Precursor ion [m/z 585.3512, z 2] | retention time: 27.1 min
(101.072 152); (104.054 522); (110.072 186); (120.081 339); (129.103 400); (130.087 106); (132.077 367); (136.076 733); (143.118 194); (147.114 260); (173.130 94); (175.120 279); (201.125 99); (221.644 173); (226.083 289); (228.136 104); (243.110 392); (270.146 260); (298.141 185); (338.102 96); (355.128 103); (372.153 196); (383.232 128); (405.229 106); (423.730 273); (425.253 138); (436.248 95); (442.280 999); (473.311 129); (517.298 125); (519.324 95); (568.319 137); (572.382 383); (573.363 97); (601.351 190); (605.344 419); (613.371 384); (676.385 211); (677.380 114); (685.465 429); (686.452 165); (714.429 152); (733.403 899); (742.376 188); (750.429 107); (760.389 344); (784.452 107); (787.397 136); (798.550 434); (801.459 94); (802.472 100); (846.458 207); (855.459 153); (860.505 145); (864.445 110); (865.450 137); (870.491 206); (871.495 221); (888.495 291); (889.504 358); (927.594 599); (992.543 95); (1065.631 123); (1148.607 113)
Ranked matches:
1) NQELLVQVVK (very high, 99%)
Precursor mass error: +5.4 ppm
Protein match: Ribonuclease G (C3Y92_07700, A0A4P6I5T2)
Location: 108-117
What each peak is: 147.114 = y1, 473.311 = y4, 572.382 = y5, 685.465 = y6, 798.550 = y7, 927.594 = y8, 243.110 = b2, 372.153 = b3, 129.103 = y1-H2O, 130.087 = y1-NH3, 519.324 = y9-H2O^2+, 226.083 = b2-NH3, 355.128 = b3-NH3, 101.072 = imm Q
Probable second peptide in the scan: FTRPVLSSMGAYPAVR/3 at m/z 584.65, with 175.120 = y1, 405.229 = b3, 442.280 = y4, 601.351 = b5, 605.344 = y5, 676.385 = y6, 733.403 = y7, 864.445 = y8, 888.495 = b8

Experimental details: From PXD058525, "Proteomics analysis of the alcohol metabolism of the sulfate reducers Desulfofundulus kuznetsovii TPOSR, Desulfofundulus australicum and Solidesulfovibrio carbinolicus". Sample details: material: cells; genotype: wild type; treatment: electron donor: methanol; dose: 20 mM; medium: sulfate basal medium with cobalt and vitamin B12; time: mid-exponential phase. Digestion protease: trypsin. Fragmentation by HCD; spectra measured on Orbitrap Exploris 480.